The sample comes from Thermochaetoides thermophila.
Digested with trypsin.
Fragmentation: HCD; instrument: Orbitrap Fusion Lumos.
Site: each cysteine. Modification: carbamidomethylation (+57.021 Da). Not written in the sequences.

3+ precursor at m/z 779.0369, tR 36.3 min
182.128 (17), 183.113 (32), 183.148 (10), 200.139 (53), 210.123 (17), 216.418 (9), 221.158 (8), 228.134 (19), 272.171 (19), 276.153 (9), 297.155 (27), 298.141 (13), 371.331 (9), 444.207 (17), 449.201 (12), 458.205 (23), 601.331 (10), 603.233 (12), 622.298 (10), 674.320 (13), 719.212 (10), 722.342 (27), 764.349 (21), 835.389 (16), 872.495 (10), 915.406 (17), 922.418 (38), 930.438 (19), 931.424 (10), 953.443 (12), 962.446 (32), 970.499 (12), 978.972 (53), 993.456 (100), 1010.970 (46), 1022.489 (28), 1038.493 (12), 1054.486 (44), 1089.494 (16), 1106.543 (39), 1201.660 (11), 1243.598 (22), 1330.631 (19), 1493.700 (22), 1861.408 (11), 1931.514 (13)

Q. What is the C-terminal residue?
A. Arginine, symbol R.

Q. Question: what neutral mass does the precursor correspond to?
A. Subtract 1.00728 from the m/z and multiply the result by 3: 2334.089 Da.

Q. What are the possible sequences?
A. QVSPPSM(+15.99)VYSHIASACGFQPR
Probability correct: 0.99
Not ruled out: -

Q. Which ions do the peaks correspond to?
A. 993.456 (y9) | 200.139 (a2) | 978.972 (y18-CH4SO²⁺) | 1010.970 (y18²⁺) | 1054.486 (y19²⁺) | 1106.543 (y10) | 922.418 (y8) | 962.446 (y17²⁺) | 1022.489 (y19-CH4SO²⁺) | 297.155 (b3-H2O) | 1493.700 (y13) | 1243.598 (y11) | 764.349 (y6) | 228.134 (b2) | 272.171 (y2) | 1330.631 (y12) | 210.123 (b2-H2O) | 835.389 (y7) | 298.141 (b3-NH3) | 674.320 (y18³⁺) | 953.443 (y17-H2O²⁺) | 622.298 (y11²⁺)